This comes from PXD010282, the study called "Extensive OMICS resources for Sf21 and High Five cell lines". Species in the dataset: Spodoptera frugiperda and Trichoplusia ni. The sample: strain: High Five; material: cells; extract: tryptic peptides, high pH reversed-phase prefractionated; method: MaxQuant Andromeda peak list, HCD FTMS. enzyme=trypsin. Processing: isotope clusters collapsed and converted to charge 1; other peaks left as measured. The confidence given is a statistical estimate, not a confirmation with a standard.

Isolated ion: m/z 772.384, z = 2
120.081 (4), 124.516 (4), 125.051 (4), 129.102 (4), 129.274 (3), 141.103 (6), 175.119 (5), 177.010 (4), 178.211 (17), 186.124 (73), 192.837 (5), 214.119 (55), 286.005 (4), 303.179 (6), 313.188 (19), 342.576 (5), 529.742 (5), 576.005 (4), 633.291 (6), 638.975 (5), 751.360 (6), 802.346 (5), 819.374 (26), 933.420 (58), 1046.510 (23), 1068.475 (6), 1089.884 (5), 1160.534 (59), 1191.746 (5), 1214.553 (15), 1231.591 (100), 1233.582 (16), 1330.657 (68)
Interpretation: NVVANLNWNSEQR (0.99)
Modifications: none | Calculated monoisotopic mass: 1542.7539 Da | Share of listed intensity explained: 82% | Bonds covered: 9 of 12 | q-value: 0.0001 | From protein: Probable methylcrotonoyl-CoA carboxylase beta chain, mitochondrial (LOC113505602, A0A7E5WV76) | Residues: 279-291 | Residues whose order the peaks leave open: N1-V2, N9-E11
Peak labels:
175.119: y1
186.124: a2
214.119: b2
303.179: y2
313.188: b3
633.291: y5
802.346: y6-NH3
819.374: y6
933.420: y7
1046.510: y8
1160.534: y9
1214.553: y10-NH3
1231.591: y10
1330.657: y11